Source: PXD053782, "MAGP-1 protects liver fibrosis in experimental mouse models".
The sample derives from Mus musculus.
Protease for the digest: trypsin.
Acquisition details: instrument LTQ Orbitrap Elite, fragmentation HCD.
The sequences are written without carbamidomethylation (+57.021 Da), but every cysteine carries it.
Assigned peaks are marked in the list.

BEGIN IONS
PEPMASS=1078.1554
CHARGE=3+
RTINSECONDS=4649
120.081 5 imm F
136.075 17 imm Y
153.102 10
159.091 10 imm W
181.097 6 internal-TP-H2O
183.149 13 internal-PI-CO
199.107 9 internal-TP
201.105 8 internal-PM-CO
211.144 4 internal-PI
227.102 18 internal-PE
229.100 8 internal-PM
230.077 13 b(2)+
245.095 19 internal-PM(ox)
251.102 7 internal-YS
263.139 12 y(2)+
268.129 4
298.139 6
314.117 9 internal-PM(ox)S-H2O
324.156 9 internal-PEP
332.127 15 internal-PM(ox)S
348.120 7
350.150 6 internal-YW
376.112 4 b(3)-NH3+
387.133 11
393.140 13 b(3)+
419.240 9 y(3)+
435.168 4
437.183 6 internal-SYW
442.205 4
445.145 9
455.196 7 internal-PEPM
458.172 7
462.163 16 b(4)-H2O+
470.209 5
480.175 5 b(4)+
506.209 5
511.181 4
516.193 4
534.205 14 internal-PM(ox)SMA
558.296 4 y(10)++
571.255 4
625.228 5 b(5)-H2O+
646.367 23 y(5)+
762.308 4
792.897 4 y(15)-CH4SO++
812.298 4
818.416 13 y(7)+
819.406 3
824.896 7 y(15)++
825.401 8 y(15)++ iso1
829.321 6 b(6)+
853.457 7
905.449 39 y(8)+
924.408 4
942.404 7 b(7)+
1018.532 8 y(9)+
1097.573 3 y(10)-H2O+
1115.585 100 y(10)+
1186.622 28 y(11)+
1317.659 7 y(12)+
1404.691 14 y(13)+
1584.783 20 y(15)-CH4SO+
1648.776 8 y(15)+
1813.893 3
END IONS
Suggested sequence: NDYSYWLSTPEPMPM(ox)SMAPISGDNIRPF
Chance of being right: 55%
Alternative assignments: NDYSYWLSTPEPMP(ox)MSMAPISGDNIRPF, 45%
Protein: Collagen alpha-1(IV) chain (Col4a1, P02463)
Protein positions: 1517-1544
Taxon: Mus musculus